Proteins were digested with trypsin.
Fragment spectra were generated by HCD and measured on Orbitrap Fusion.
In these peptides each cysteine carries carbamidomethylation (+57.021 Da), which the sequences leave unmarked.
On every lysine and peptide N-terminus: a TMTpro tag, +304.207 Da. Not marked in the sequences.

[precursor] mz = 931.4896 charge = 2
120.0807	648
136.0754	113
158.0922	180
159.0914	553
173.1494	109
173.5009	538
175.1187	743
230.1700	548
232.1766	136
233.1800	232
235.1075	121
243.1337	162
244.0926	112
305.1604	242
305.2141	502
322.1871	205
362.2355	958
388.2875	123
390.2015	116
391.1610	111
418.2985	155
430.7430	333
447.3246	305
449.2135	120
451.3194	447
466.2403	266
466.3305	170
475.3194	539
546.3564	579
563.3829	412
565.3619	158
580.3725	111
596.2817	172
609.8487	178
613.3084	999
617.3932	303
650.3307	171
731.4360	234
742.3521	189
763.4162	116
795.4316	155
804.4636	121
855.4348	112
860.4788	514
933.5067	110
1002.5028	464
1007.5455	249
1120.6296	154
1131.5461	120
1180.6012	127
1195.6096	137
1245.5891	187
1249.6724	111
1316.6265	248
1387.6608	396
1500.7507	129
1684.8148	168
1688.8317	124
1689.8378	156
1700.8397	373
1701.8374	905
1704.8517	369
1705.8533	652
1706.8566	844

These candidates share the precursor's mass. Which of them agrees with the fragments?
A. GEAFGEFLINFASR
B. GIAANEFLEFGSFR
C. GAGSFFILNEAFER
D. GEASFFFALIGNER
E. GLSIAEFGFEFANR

Option B. b and y ions matched: 3 for A, 21 for B, 3 for C, 3 for D and 5 for E.

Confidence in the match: high
Matched peaks: 613.3084: y5, 362.2355: b1, 175.1187: y1, 120.0807: immonium F, 546.3564: b3, 475.3194: b2, 860.4788: b6, 305.2141: whole tag, 1002.5028: y8, 1387.6608: y12, 447.3246: a2, 617.3932: b4, 466.2403: y4, 1007.5455: b7, 1316.6265: y11, 305.1604: y2-NH3, 731.4360: b5, 322.1871: y2, 742.3521: y6, 1245.5891: y10, 158.0922: y1-NH3, 596.2817: y5-NH3, 243.1337: int LE, 1120.6296: b8, 1500.7507: y13, 235.1075: int SF, 449.2135: y4-NH3, 1131.5461: y9, 390.2015: int EFL, 855.4348: y7, 244.0926: int NE, 391.1610: int NEF, 1249.6724: b9